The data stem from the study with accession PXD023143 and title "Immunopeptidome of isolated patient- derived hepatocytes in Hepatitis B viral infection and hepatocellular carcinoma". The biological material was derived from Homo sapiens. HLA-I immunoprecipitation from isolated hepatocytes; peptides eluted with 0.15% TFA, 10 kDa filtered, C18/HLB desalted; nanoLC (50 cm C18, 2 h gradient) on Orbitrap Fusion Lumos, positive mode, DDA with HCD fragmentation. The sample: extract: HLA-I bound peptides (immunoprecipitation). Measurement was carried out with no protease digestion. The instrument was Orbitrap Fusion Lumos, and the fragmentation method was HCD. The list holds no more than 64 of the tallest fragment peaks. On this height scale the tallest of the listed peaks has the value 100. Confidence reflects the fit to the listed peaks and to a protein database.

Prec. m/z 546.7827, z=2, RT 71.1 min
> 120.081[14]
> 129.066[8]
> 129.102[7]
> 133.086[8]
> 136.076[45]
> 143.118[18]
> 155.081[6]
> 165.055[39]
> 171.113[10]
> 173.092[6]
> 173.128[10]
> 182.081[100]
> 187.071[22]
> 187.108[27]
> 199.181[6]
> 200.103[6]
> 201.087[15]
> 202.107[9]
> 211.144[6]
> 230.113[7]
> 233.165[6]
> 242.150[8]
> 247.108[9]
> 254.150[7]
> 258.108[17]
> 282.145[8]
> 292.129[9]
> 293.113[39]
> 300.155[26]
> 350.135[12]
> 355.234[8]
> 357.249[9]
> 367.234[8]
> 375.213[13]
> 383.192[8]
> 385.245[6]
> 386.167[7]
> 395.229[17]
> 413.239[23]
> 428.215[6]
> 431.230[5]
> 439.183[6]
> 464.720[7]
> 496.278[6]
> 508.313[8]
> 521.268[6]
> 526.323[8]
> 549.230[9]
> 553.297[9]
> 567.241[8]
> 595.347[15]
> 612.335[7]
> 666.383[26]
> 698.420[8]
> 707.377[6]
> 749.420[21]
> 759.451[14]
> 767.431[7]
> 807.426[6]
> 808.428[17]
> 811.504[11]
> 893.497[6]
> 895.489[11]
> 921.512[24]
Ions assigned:
182.081: y1 +Y
439.183: y4 +AGE
567.241: y5 +Q
201.087: b2 +EA
300.155: b3 +V
413.239: b4 +L
526.323: b5 +I
293.113: y2-H2O
350.135: y3-H2O
549.230: y5-H2O
282.145: b3-H2O
395.229: b4-H2O
508.313: b5-H2O
173.092: a2
385.245: a4
258.108: int AGE
355.234: int LIQ
386.167: int QAGE
136.076: imm(Y)
Best match: EAVLIQAGEY, 0.99
Monoisotopic mass: 1091.5499 Da; Error: +0.9 ppm; Matched intensity: 42%; Bond coverage: 6 of 9; Organism: Homo sapiens; Residues the ladder does not order: E1-A2, A7-E9